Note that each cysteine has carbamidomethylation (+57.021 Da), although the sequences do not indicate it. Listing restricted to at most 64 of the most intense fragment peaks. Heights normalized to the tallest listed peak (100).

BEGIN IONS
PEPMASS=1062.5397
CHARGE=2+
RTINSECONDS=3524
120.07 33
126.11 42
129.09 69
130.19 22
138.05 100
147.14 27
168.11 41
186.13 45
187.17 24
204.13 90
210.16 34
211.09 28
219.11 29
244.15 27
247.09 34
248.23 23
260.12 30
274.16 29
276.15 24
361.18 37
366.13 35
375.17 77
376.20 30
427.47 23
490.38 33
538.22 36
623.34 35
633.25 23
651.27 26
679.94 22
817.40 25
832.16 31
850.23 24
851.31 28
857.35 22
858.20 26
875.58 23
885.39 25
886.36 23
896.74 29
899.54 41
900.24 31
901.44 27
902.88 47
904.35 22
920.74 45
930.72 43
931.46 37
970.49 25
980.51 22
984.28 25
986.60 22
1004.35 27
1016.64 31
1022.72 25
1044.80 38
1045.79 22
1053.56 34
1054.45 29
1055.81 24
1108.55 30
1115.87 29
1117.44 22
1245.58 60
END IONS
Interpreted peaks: 147.14 = y1+, 260.12 = y2+, 361.18 = y3+, 490.38 = y4+, 980.51 = y8+, 1108.55 = y9+, 1245.58 = y10+, 679.94 = y11++, 875.58 = y14++, 247.09 = b2+, 375.17 = b3+, 538.22 = b4+, 651.27 = b5+, 1016.64 = b8+, 129.09 = y1-H2O+, 633.25 = b5-H2O+, 219.11 = a2+, 623.34 = y10++ or a5+, 1053.56 = prec-H2O++, 120.07 = F immonium
Hits:
1. VFQYIDLHQDEFVQ[Deamidated]TLK | 0.98
Modified residues: deamidation on Q14; Chemical formula: C99H146N22O30; Theoretical neutral mass: 2123.0575 Da; Explained intensity: 33%; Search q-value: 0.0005; From protein: Beta-Ala-His dipeptidase (CNDP1, Q96KN2); Residues: 38-54; Residues the ladder does not order: V1-F2, D10-V13

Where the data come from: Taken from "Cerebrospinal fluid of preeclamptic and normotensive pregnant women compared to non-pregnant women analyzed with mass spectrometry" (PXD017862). The sample was sourced from Homo sapiens. Sample details: material: cerebrospinal fluid. The peptides result from digestion with trypsin. Fragmentation: HCD; instrument: Orbitrap Fusion Lumos. Fragment masses are of low resolution, good to about 0.5 m/z.